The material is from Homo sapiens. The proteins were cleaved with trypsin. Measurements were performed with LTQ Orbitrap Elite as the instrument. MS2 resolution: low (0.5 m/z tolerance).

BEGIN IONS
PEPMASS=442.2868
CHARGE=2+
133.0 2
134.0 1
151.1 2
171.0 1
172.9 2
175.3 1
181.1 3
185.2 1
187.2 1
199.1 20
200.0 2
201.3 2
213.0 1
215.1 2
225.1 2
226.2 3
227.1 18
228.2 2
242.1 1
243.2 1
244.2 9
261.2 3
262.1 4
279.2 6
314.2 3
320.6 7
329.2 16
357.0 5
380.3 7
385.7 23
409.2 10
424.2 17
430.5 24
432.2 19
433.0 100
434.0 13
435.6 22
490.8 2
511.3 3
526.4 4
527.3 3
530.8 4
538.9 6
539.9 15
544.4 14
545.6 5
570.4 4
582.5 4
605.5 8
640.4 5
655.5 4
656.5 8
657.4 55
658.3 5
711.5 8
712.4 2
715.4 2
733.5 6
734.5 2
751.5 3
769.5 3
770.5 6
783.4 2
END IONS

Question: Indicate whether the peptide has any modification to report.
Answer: Reportable modification: yes; a SILAC label on K7.

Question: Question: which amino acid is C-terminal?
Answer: K, lysine.

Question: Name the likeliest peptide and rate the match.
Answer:
- ILIQHQK[+4.0251], 99%

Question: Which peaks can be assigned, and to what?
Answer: precursor-H2O 2+ = 433.0, y5 = 657.4, y6 2+ = 385.7, a2 = 199.1, b2 = 227.1, y5 2+ = 329.2, y4 = 544.4, b5 = 605.5, y2 = 279.2, y6 = 770.5, b6 = 733.5, y5 isotope = 658.3, y5-NH3 = 640.4, y2-NH3 = 262.1, y4-H2O = 526.4, y2-H2O = 261.2, y1 = 151.1, b6 isotope = 734.5

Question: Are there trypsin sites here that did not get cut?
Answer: Missed sites: 0.

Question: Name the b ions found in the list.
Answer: b2, b5 and b6.

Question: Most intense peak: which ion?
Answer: The ion precursor-H2O 2+ accounts for m/z 433.0: the whole peptide after loss of water.

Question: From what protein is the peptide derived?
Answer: BUB3-interacting and GLEBS motif-containing protein ZNF207 (ZNF207, O43670), residues 25 to 31.